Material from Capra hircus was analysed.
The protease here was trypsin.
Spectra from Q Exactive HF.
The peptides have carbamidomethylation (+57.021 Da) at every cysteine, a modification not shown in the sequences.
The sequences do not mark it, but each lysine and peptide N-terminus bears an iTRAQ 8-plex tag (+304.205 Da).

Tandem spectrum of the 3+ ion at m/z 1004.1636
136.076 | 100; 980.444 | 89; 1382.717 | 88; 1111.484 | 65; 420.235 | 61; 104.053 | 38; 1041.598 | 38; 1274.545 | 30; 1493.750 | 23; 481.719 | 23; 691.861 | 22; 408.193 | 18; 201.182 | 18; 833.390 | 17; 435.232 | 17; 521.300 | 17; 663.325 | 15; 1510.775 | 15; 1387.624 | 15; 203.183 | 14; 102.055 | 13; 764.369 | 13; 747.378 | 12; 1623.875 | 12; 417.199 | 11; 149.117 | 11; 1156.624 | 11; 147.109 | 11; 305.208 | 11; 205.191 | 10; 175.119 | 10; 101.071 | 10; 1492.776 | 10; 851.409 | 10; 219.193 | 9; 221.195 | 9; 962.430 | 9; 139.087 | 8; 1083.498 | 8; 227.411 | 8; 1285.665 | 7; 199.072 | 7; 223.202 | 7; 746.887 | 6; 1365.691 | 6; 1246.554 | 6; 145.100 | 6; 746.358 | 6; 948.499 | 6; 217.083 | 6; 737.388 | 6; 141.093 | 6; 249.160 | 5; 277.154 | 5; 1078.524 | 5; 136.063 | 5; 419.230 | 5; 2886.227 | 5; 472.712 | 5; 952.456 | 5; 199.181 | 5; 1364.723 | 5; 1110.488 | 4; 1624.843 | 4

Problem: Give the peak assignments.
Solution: 175.119 y1 +R; 435.232 y3 +PY; 1041.598 y6 +SSK; 521.300 y6^2; 1156.624 y7 +D; 1285.665 y8 +E; 1382.717 y9 +P; 691.861 y9^2; 1510.775 y10 +Q; 1623.875 y11 +I; 420.235 b1 +N(deam); 663.325 b4 +GGE; 764.369 b5 +T; 851.409 b6 +S; 980.444 b7 +E; 1111.484 b8 +M; 1274.545 b9 +Y; 1387.624 b10 +L; 1364.723 y9-18; 1365.691 y9-17; 1492.776 y10-18; 1493.750 y10-17; 746.887 y10-18^2; 747.378 y10-17^2; 746.358 b5-18; 833.390 b6-18; 962.430 b7-18; 952.456 a7; 1246.554 a9; 199.072 internal SE-18; 217.083 internal SE; 249.160 internal YL-28; 277.154 internal YL; 408.193 internal MYL; 101.071 Q immonium; 102.055 E immonium; 104.053 M immonium; 136.076 Y immonium

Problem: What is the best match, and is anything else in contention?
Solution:
- N(deam)GGETSEMYLIQPEDSSKPYR (prob. 0.99)